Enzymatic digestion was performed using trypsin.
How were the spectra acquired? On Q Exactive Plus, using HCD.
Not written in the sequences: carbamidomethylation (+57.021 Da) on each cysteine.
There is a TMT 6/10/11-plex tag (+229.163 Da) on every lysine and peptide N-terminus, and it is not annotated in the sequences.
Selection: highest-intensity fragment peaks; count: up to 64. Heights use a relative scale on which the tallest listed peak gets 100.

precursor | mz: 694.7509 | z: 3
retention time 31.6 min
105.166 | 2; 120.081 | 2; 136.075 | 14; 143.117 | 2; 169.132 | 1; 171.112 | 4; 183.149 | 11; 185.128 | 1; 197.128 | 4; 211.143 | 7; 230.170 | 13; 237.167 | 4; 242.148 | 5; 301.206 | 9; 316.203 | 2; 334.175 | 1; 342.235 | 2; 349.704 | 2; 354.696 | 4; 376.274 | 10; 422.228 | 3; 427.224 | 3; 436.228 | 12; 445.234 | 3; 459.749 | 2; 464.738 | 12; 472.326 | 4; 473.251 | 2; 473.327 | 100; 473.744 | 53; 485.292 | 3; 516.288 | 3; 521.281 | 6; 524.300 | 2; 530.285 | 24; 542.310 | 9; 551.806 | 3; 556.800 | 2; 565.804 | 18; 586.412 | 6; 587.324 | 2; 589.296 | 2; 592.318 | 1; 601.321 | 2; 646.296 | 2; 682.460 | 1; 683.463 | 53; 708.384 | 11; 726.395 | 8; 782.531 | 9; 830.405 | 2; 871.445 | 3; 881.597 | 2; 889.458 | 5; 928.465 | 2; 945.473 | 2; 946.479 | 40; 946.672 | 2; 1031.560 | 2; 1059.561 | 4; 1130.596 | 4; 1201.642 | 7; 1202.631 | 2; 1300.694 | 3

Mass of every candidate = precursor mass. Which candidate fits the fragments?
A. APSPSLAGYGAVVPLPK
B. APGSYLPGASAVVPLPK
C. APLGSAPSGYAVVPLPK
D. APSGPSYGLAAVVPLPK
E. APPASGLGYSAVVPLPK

D; APSGPSYGLAAVVPLPK. Ion types: b and y; matched: 13 for A, 13 for B, 12 for C, 18 for D and 12 for E.

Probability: 99%
Ion assignments: y2 at 473.327, y4 at 683.463, b8 at 946.479, imm. Y at 136.075, whole tag at 230.170, int(PL-CO) at 183.149, b6-H2O at 708.384, y1 at 376.274, b4 at 542.310, y5 at 782.531, b1 at 301.206, b6 at 726.395, b11 at 1201.642, int(PL) at 211.143, y3 at 586.412, b7 at 889.458, int(GLA) at 242.148, b9 at 1059.561, b10 at 1130.596, int(VP) at 197.128, y2++ at 237.167, int(GL) at 171.112, b3 at 485.292, b7-H2O at 871.445, b12 at 1300.694, b8-H2O at 928.465, int(GL-CO) at 143.117, y6 at 881.597, b4-H2O at 524.300, int(PSYGLA) at 589.296, y4++ at 342.235, int(LA) at 185.128, int(VP-CO) at 169.132, int(YGL) at 334.175